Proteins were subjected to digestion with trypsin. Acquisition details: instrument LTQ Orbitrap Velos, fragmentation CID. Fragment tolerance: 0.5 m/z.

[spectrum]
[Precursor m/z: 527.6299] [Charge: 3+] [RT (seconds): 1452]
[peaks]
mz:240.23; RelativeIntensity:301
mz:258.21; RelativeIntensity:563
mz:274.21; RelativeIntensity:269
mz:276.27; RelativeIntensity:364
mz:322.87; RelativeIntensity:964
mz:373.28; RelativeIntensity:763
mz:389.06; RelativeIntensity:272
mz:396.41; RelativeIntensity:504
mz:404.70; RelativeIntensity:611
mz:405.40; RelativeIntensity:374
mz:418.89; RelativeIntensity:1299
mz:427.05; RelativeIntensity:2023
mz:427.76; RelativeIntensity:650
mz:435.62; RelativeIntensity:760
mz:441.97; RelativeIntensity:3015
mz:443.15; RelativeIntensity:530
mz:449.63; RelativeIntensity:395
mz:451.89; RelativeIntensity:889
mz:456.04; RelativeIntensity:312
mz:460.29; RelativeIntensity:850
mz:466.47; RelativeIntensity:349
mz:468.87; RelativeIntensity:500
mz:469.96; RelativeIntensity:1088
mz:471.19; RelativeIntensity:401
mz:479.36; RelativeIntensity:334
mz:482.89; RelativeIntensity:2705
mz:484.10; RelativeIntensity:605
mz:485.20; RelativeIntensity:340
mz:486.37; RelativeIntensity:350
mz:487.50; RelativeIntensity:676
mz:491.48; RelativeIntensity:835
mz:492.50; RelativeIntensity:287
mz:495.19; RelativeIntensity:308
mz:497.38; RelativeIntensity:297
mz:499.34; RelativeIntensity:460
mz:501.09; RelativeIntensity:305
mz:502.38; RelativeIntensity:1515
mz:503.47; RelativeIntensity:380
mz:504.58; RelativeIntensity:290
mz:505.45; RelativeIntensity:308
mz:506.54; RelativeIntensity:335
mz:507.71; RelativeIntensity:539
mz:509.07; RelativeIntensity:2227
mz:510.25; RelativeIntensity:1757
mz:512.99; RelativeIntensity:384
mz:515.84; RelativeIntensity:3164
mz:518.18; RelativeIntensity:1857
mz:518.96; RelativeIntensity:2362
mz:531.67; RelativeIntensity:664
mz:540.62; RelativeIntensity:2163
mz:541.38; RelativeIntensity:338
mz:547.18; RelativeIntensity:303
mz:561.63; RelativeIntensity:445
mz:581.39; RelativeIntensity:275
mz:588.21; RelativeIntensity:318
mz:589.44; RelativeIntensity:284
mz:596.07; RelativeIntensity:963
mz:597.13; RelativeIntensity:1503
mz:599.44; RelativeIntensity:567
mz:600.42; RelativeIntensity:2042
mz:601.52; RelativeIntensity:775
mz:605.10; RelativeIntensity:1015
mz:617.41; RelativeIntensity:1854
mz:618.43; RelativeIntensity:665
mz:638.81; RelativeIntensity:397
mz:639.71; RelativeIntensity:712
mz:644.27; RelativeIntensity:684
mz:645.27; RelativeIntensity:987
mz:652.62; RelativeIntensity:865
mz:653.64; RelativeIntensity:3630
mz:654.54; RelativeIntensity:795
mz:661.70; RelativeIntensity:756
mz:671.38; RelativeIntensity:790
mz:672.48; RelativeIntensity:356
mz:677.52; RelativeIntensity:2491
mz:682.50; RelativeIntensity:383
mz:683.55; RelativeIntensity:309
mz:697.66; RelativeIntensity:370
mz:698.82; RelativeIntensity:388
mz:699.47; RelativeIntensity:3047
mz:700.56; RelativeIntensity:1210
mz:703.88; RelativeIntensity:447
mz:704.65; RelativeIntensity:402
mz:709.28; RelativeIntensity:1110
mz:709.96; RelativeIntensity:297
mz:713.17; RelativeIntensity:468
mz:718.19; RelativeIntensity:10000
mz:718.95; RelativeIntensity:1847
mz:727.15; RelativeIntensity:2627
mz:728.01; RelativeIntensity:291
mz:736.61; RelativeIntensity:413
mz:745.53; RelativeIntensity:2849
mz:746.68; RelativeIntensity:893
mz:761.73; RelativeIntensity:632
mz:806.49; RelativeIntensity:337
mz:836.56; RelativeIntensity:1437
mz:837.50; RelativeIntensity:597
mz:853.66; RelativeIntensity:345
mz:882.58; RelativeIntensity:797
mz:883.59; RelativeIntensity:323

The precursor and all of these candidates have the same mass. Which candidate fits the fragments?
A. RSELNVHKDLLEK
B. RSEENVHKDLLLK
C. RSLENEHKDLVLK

A

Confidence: 0.99
Assigned peaks:
| m/z | ion |
|---|---|
| 276.27 | y2 |
| 418.89 | b7²⁺ |
| 441.97 | y7²⁺ |
| 486.37 | b4 |
| 491.48 | y8²⁺ |
| 502.38 | y4 |
| 503.47 | y4 iso1 |
| 540.62 | b9²⁺ |
| 596.07 | y10-H2O²⁺ |
| 597.13 | b10²⁺ |
| 599.44 | y5-H2O |
| 600.42 | b5 |
| 601.52 | b5 iso1 |
| 605.10 | y10²⁺ |
| 617.41 | y5 |
| 618.43 | y5 iso1 |
| 653.64 | b11²⁺ |
| 699.47 | b6 |
| 700.56 | b6 iso1 |
| 718.19 | b12²⁺ |
| 745.53 | y6 |
| 746.68 | y6 iso1 |
| 836.56 | b7 |
| 837.50 | b7 iso1 |
| 882.58 | y7 |
| 883.59 | y7 iso1 |